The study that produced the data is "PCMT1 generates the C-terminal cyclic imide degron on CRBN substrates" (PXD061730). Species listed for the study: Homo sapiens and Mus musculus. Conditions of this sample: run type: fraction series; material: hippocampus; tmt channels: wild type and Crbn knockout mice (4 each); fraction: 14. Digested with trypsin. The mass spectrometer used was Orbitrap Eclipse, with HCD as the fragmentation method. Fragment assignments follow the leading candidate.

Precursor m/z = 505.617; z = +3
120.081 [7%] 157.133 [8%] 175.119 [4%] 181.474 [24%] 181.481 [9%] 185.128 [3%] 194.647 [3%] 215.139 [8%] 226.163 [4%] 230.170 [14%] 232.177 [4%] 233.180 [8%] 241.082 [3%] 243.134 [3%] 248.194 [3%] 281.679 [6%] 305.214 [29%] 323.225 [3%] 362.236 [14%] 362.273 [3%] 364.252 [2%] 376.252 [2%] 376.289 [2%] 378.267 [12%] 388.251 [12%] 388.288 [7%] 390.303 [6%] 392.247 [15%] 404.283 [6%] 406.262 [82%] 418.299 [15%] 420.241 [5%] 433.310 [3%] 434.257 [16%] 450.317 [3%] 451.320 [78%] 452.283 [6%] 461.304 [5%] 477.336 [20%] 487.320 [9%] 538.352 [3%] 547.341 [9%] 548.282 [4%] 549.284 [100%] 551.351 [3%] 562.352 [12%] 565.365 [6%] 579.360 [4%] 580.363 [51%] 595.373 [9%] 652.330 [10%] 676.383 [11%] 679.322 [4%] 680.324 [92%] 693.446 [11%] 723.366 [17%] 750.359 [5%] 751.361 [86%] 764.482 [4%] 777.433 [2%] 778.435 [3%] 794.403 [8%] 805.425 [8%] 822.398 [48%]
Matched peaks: 451.320 -> y1 +K[TMTpro]; 226.163 -> y1 2+; 580.363 -> y2 +E; 693.446 -> y3 +L; 764.482 -> y4 +A; 434.257 -> b1 +[TMTpro]-E; 549.284 -> b2 +D; 680.324 -> b3 +M; 751.361 -> b4 +A; 822.398 -> b5 +A; 433.310 -> y1-H2O; 562.352 -> y2-H2O; 281.679 -> y2-H2O 2+; 406.262 -> a1; 652.330 -> a3; 723.366 -> a4; 794.403 -> a5; 157.133 -> int(AL-CO); 185.128 -> int(AL); 215.139 -> int(LE-CO); 243.134 -> int(LE); 305.214 -> cleaved tag
Possible identities:
1. [TMTpro]-EDMAALEK[TMTpro] [99%]
Mods: a TMTpro tag on the N-terminus and a TMTpro tag on K8 | Elemental formula: C53[13C]14H113N11[15N]4O21S | Calculated monoisotopic mass: 1513.8307 Da | Share of listed intensity explained: 70% | Backbone bonds with an ion: 7 of 7 | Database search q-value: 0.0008 | Observed mass: 1513.829 Da